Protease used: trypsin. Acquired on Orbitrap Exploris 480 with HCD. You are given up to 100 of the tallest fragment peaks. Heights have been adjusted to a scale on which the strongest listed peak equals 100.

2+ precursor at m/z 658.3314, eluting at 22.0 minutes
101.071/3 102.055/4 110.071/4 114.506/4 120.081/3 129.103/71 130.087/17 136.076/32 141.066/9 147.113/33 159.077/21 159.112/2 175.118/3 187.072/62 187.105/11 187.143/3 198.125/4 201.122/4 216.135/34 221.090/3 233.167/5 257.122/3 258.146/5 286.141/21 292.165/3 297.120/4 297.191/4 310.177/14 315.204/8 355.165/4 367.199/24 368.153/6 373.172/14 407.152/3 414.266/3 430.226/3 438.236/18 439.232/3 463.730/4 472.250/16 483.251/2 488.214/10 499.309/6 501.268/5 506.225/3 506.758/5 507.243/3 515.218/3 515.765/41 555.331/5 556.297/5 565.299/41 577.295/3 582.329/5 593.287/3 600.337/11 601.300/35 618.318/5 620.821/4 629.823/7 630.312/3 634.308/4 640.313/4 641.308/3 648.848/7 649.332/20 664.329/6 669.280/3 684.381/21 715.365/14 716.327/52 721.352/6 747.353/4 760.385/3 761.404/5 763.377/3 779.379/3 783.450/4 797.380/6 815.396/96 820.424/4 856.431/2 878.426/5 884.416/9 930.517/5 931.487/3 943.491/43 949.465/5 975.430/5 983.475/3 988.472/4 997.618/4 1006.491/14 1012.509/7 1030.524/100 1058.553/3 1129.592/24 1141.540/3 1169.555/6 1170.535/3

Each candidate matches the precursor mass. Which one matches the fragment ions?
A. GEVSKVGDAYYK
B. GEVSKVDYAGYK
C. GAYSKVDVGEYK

Candidate B, GEVSKVDYAGYK. How many b and y ions does each candidate match? 18 for A, 24 for B and 8 for C.

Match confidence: 0.99
Marked peaks:
mz,ion
1030.524,y9
815.396,y7
129.103,y1-H2O
187.072,b2
716.327,y6
943.491,y8
515.765,y9^2+
565.299,y10^2+
601.300,y5
216.135,internal-SK
147.113,y1
136.076,imm(Y)
367.199,y3
1129.592,y10
286.141,b3
159.077,a2
649.332,precursor-H2O^2+
438.236,y4
130.087,y1-NH3
472.250,y8^2+
715.365,b7
373.172,b4
1006.491,b10
310.177,y2
600.337,b6
315.204,internal-VSK
1012.509,y9-H2O
629.823,y11^2+
1169.555,b11
797.380,y7-H2O
258.146,a3
878.426,b8
556.297,y10-H2O^2+
501.268,b5
949.465,b9
582.329,b6-H2O
506.758,y9-H2O^2+
620.821,y11-H2O^2+
198.125,internal-SK-H2O
355.165,b4-H2O
988.472,b10-H2O
102.055,imm(E)
297.191,internal-VSK-H2O
292.165,y2-H2O
221.090,internal-GY